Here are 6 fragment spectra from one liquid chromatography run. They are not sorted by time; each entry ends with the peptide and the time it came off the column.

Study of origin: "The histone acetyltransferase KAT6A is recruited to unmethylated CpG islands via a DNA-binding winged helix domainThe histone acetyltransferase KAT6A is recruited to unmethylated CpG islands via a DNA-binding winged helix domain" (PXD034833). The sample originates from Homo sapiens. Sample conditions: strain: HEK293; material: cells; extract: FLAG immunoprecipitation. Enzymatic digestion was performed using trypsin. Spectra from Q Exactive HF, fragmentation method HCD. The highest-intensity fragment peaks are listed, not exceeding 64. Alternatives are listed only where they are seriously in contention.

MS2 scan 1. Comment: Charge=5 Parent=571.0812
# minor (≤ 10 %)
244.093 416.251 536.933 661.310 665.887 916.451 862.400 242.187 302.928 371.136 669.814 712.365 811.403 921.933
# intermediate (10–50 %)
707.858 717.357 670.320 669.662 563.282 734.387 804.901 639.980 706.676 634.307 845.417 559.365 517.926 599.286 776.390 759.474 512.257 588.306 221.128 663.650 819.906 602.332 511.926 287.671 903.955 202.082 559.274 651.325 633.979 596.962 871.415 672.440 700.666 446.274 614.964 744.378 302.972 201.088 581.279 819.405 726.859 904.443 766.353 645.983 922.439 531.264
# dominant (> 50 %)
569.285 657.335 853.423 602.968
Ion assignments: y11++ (657.335), y12++ (707.858), y13++ (776.390), y13+++ (517.926), y14++ (804.901), y14+++ (536.933), y15++ (853.423), y15+++ (569.285), y16++ (903.955), y16+++ (602.968), y17+++ (645.983), y18+++ (669.662), b2+ (242.187), b4+ (416.251), b5+ (602.332), b6+ (717.357), b7+ (845.417), b8+ (916.451), internal AE (201.088), internal DQ (244.093)
Likeliest peptide: KLSSWDQAETPGHTPSLRWDETPGR (near certain)
RT: 55.6 min

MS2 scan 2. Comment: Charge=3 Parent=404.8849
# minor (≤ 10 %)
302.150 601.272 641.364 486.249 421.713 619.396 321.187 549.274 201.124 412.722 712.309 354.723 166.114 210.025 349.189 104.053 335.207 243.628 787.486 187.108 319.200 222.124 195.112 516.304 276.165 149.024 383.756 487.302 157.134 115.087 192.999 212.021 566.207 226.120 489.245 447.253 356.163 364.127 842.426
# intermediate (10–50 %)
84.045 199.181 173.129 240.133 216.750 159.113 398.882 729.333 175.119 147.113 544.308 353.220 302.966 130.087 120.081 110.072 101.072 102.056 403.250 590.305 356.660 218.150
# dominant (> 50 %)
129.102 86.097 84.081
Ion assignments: y1+ (147.113), y2+ (218.150), y3+ (349.189), y4+ (486.249), y4++ (243.628), y5+ (601.272), y6+ (729.333), y7+ (842.426), y7++ (421.713), y1-H2O+ (129.102), y1-NH3+ (130.087), y2-NH3+ (201.124), y6-NH3+ (712.309), y6-H2O++ (356.163), y6-NH3++ (356.660), b2-H2O+ (240.133), b3-H2O+ (353.220), b8-H2O++ (489.245), a1+ (102.056), precursor-H2O+++ (398.882), imm E-H2O (84.045), imm K-NH3 (84.081), imm L/I (86.097), imm Q (101.072), imm M (104.053), imm H (110.072)
Likeliest peptide: EKLIQDHMAK (near certain)
RT: 33.8 min

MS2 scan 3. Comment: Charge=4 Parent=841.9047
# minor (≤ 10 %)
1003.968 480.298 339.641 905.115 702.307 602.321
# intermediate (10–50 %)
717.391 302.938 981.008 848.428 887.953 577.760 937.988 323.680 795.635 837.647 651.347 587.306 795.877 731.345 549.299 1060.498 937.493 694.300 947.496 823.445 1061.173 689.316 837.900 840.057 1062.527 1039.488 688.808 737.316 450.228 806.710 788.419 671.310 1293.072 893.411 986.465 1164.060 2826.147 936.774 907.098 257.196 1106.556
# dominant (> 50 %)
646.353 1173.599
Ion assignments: y4+ (450.228), y5+ (549.299), y6+ (646.353), y6++ (323.680), y7+ (717.391), y8+ (848.428), y9+ (947.496), y11+ (1173.599), y11++ (587.306), y12++ (651.347), y15++ (823.445), y16++ (887.953), y17++ (937.493), y18++ (981.008), y19++ (1062.527), b9+ (1039.488), b10++ (577.760), b19+++ (731.345), b21+++ (806.710), b24+++ (907.098), b8-H2O+ (893.411), b12-NH3++ (694.300), b13-H2O++ (737.316), precursor-NH3++++ (837.647), internal KK (257.196), precursor-NH3++++ 13C (837.900), y17++ 13C (937.988)
Likeliest peptide: SVSHENKEQDSYSVESEKKPEVMAPVSSTR (near certain)
RT: 41.9 min

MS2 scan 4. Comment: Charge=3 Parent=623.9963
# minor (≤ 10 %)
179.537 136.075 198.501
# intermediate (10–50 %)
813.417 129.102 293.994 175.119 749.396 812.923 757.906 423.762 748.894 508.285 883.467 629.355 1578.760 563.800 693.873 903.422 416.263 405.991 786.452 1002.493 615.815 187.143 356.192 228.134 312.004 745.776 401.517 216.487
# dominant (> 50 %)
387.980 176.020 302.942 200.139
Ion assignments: y1+ (175.119), y3+ (416.263), y6+ (786.452), y8++ (508.285), y10++ (629.355), y11++ (693.873), y12++ (757.906), b2+ (228.134), b3+ (356.192), y9-H2O++ (563.800), y12-H2O++ (748.894), y12-NH3++ (749.396), y13-H2O++ (812.923), y13-NH3++ (813.417), a2+ (200.139)
Likeliest peptide: NLQQELETQNQKLQR (near certain)
RT: 49.2 min

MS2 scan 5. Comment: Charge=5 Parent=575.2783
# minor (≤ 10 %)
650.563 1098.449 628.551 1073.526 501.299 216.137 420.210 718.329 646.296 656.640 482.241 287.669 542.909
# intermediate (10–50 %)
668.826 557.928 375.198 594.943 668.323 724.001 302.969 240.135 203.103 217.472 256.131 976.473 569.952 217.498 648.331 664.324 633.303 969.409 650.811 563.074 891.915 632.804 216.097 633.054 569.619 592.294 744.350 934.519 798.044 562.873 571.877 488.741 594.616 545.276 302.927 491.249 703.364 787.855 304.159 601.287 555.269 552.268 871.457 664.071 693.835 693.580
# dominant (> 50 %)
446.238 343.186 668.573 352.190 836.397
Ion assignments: y2+ (304.159), y3+ (375.198), y4+ (446.238), y5++ (287.669), y6+ (703.364), y6++ (352.190), y9+ (976.473), y9++ (488.741), y10++ (545.276), y12++ (664.324), y13++ (744.350), y14++ (787.855), y15++ (836.397), y15+++ (557.928), b2+ (203.103), b5+ (482.241), b10+ (1073.526), b20+++ (724.001), y6-H2O++ (343.186), y16-NH3++ (891.915), b3-H2O+ (256.131), b11-H2O++ (592.294), precursor-NH3^5 (571.877), internal QS (216.097)
Likeliest peptide: TTAAHTQSFKQPSC(+57.02)THISADEKAAER (near certain)
RT: 36.9 min

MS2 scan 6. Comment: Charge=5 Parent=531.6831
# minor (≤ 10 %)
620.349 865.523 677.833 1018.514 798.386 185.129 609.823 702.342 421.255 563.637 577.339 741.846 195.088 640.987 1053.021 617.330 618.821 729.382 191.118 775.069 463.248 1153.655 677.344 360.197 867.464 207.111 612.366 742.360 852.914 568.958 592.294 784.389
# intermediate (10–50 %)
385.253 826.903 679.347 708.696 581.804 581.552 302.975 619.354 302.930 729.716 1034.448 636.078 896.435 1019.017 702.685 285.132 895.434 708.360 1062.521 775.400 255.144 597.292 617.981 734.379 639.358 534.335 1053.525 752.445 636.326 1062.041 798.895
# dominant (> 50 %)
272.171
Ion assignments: y2+ (272.171), y3+ (385.253), y5+ (619.354), y6+ (734.379), y12++ (741.846), y13++ (798.386), y14++ (826.903), y15++ (895.434), y15+++ (597.292), y19+++ (729.382), y20+++ (775.069), b2+ (185.129), b6+ (639.358), b7+ (752.445), b8+ (865.523), b16+++ (617.330), b18++ (1018.514), b18+++ (679.347), b19++ (1062.041), b19+++ (708.360), y2-NH3+ (255.144), b19-H2O++ (1053.021), b19-NH3++ (1053.525), internal HG (195.088), internal FH (285.132), internal HGIL (421.255), b19+++ 13C (708.696), y19+++ 13C (729.716), y20+++ 13C (775.400), y13++ 13C (798.895), b18++ 13C (1019.017)
Likeliest peptide: LAFHGILLHGLEDRNYADSFLPR (near certain)
RT: 69.0 min